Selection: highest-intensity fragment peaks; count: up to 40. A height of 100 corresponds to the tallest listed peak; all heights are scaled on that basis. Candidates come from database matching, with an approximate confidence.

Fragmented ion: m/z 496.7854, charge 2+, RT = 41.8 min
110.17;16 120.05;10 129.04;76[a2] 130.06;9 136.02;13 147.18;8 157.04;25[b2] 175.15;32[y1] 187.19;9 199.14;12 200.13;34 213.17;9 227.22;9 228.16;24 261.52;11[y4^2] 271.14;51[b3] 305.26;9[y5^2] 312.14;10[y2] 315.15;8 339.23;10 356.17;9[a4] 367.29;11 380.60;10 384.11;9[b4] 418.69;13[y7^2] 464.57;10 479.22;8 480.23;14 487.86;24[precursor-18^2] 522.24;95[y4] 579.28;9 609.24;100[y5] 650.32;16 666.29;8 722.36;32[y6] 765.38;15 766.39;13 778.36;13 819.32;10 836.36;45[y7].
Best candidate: GVNLSPLHR 99%
Modified residues: none
Elemental formula: C43H73N15O12
Precursor mass error: -0.1 ppm
Backbone bonds with an ion: 6 of 8
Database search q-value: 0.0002
Residues the ladder does not order: G1-V2, P6-L7

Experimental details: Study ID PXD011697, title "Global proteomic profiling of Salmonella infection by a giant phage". Species of origin: Salmonella phage SPN3US. Sample conditions: material: cells; medium: M9CA medium with glucose. Proteolytic enzyme: trypsin. The mass spectrometer was Orbitrap Fusion Lumos. Low-resolution MS/MS; allow 0.5 m/z on fragment masses.